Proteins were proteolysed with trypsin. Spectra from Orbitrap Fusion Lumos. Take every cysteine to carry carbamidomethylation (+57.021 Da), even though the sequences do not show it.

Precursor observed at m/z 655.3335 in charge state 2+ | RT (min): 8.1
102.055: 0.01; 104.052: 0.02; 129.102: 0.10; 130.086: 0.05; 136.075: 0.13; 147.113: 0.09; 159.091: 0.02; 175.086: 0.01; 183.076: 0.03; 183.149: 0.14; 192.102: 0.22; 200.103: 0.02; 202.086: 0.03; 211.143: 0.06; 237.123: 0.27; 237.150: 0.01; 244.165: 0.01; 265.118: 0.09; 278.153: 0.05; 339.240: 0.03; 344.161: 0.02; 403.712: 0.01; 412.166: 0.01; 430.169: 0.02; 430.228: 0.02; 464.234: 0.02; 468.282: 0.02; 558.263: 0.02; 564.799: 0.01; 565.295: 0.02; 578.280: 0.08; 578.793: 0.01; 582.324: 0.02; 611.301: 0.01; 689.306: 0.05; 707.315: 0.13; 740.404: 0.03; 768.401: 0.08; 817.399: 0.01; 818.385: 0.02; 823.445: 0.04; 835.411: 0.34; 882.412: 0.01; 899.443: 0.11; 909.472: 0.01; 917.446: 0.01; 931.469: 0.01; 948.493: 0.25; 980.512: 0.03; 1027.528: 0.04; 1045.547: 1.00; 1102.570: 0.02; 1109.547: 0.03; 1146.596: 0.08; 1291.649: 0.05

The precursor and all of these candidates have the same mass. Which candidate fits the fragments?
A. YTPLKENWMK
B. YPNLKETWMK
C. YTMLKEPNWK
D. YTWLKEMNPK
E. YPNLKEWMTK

Option A: YTPLKENWMK. Matched ions (b and y): 10 for A, 4 for B, 4 for C, 5 for D and 3 for E.

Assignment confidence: secure
Marked peaks: 102.055 immonium E | 104.052 immonium M | 129.102 y1-18 | 130.086 y1-17 | 136.075 immonium Y | 147.113 y1 | 159.091 immonium W | 183.149 int. PL-28 | 211.143 int. PL | 237.123 a2 | 265.118 b2 | 278.153 y2 | 339.240 int. PLK | 344.161 b3-18 | 430.169 int. ENW | 464.234 y3 | 468.282 int. PLKE | 558.263 int. KENW | 564.799 y9-18^2 | 578.280 y4 | 582.324 int. PLKEN | 689.306 y5-18 | 707.315 y5 | 768.401 int. PLKENW | 817.399 y6-18 | 818.385 y6-17 | 835.411 y6 | 931.469 y7-17 | 948.493 y7 | 1027.528 y8-18 | 1045.547 y8 | 1146.596 y9